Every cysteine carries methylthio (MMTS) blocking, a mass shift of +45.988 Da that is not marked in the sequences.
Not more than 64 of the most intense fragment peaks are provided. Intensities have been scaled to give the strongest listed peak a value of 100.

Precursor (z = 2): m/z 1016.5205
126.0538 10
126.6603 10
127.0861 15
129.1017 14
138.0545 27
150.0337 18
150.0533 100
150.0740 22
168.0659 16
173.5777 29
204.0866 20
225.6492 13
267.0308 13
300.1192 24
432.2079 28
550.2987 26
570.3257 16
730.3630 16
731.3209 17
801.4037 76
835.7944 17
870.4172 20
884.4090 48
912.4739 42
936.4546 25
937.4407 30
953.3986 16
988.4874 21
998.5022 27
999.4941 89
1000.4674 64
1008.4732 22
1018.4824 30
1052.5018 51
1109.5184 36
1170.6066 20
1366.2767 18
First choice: KNSTPVTSAFPTAKQDDPK, low
Precursor neutral mass: 2031.026 Da
Ions assigned:
999.4941: y9
801.4037: y7
730.3630: y6
129.1017: y1-H2O

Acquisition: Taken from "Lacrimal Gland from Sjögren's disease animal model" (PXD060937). organism=Mus musculus. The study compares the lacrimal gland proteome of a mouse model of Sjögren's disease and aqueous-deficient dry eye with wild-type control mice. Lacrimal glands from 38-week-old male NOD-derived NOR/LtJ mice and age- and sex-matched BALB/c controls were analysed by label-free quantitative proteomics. Experimental condition: material: lacrimal gland; strain: NOR/LtJ (NOD-derived); health: Sjögren's disease model (dry eye); time: 38 weeks of age; extract: urea lysate, S-Trap tryptic digest. Protease for the digest: trypsin. Mass spectrometer: Orbitrap Fusion ETD. Fragmentation method: HCD.